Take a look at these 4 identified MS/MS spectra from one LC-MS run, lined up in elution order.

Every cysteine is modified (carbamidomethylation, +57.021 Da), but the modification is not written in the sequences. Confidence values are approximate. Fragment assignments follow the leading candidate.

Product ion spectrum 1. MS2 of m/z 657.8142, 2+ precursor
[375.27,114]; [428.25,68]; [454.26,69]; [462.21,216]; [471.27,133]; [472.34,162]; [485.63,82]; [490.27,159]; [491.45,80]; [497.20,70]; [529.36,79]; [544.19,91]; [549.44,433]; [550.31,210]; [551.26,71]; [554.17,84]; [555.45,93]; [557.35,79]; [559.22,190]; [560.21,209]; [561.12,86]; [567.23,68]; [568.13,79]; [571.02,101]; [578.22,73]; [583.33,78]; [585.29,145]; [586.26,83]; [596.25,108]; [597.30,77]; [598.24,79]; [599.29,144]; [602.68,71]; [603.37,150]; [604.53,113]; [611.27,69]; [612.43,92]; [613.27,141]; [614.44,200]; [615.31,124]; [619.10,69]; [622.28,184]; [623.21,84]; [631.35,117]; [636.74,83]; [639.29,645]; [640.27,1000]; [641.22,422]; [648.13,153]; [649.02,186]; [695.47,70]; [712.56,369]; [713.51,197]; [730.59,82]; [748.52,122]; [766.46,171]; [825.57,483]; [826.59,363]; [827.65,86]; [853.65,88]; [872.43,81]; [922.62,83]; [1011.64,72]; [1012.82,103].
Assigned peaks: 825.57 -> y7 | 549.44 -> y5 | 712.56 -> y6 | 462.21 -> y4 or a5 | 550.31 -> y5 isotope | 614.44 -> y11^2 | 713.51 -> y6 isotope | 649.02 -> precursor-18^2 | 766.46 -> b7 | 472.34 -> b5-18 | 490.27 -> b5 | 603.37 -> b6 | 585.29 -> b6-18 | 748.52 -> b7-18 | 375.27 -> y3 | 571.02 -> y10^2 | 853.65 -> b8 | 1011.64 -> y9 | 695.47 -> y6-17
Best match: SSQ[+0.9840]SVLYSSNNK, probability 98%
Calculated mass: 1313.6099 Da | Bonds covered: 8 of 11 | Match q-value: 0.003 | From protein: Immunoglobulin kappa variable 4-1 (IGKV4-1, P06312) | Residues: 45-56 | Neutral mass: 1313.614 Da

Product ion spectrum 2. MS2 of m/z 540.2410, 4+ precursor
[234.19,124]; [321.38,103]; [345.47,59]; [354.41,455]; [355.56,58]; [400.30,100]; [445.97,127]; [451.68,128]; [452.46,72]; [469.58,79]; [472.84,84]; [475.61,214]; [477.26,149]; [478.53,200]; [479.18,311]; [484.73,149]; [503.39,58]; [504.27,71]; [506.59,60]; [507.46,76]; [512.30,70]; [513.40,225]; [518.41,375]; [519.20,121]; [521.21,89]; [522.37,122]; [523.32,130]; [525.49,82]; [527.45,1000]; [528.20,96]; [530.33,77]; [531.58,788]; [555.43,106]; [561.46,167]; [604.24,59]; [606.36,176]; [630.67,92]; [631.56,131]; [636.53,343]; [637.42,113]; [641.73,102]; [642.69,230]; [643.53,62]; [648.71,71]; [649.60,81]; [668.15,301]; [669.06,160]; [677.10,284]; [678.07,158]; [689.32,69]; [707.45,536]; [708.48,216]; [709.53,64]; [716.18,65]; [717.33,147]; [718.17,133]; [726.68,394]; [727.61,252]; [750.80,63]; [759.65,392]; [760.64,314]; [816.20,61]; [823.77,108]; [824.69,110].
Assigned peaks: 707.45 -> y6 | 354.41 -> y6^2 | 726.68 -> b14^2 | 759.65 -> y14^2 | 668.15 -> b13-18^2 | 677.10 -> b13^2 | 513.40 -> b5 | 708.48 -> y6 isotope | 606.36 -> y5 | 477.26 -> y4 | 234.19 -> y2 | 823.77 -> y15^2 | 400.30 -> b4 | 630.67 -> y11^2 | 689.32 -> y6-18 | 716.18 -> y13^2
Best match: VDNALQSGNSQESVTEQDSK with a sodium ion in place of a proton (+21.982 Da) (unlocalised), probability 90%
Neutral mass: 2156.935 Da

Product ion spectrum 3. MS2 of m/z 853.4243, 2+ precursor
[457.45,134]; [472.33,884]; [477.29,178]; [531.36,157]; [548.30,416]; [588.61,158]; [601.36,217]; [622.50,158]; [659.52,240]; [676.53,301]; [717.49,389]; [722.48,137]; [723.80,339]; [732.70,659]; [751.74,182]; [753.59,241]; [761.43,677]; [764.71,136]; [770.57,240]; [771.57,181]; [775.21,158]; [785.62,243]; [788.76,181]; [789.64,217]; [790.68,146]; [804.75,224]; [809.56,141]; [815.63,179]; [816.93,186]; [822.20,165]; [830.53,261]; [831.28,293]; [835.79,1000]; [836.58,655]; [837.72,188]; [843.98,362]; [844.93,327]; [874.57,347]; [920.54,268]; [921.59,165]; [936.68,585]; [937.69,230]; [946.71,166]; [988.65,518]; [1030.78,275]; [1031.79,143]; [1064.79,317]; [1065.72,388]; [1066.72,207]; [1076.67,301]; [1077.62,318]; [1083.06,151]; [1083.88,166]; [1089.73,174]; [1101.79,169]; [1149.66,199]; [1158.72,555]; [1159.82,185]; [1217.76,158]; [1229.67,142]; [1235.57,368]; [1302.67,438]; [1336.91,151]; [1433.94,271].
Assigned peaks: 732.70 -> y13^2 | 936.68 -> y8 | 1158.72 -> b10 | 548.30 -> y5 | 676.53 -> y6 | 1030.78 -> b9 | 753.59 -> b7-17 | 659.52 -> y6-17 or y12-18^2 | 770.57 -> b7 | 937.69 -> y8 isotope | 789.64 -> y7 | 1149.66 -> y10 | 1159.82 -> b10 isotope | 477.29 -> y4 | 531.36 -> y5-17 | 1031.79 -> b9 isotope | 1229.67 -> b11
Best match: LEQGENVFLQATDKN, probability 99%
Calculated mass: 1704.8319 Da | Bonds covered: 7 of 14 | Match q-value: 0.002 | From protein: Complement C1q subcomponent subunit B (C1QB, P02746) | Residues: 216-230 | Neutral mass: 1704.834 Da | Termini: one end was not made by the enzyme

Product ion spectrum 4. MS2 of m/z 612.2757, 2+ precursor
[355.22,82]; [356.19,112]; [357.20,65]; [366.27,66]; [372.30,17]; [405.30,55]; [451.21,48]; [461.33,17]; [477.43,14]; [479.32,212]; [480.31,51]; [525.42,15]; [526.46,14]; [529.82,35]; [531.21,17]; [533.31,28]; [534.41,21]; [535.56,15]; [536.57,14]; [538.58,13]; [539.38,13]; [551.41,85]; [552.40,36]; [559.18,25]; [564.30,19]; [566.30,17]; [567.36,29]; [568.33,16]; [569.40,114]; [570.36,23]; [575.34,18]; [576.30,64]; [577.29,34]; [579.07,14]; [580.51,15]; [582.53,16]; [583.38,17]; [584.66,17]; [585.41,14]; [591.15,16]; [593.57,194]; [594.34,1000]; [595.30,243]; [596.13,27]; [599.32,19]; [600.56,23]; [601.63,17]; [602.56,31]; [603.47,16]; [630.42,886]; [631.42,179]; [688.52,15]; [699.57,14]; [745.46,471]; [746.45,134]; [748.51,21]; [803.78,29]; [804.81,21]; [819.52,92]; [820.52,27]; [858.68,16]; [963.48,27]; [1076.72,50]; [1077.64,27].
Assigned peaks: 594.34 -> b5 | 630.42 -> y7 | 745.46 -> y8 | 595.30 -> b5 isotope | 479.32 -> b4 | 631.42 -> y7 isotope | 746.45 -> y8 isotope | 819.52 -> b8 | 366.27 -> b3 | 576.30 -> b5-18 | 405.30 -> y4 | 480.31 -> b4 isotope | 1076.72 -> b11 | 533.31 -> y6 | 963.48 -> b10 | 1077.64 -> b11 isotope | 820.52 -> b8 isotope | 748.51 -> b7
Best match: SYDLDPGAGSLE, probability 99%
Calculated mass: 1222.5354 Da | Bonds covered: 8 of 11 | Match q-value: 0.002 | From protein: Apolipoprotein F (APOF, Q13790) | Residues: 314-325 | Neutral mass: 1222.537 Da | Termini: one end was not made by the enzyme

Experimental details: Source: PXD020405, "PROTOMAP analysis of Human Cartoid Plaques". Source species: Homo sapiens. The study compares the proteome of ruptured (ulcerated) regions of human carotid atherosclerotic plaques with stable plaque tissue from the same specimens, using the PROTOMAP approach. Sample conditions: material: carotid atherosclerotic plaque tissue; clinical group: carotid atherosclerosis; method: SDS-PAGE in-gel tryptic digest, label-free LC-MS/MS; fraction: gel band 18. Digestion enzyme: trypsin. The method of fragmentation was CID. The fragment scans are low resolution (about ±0.5 m/z).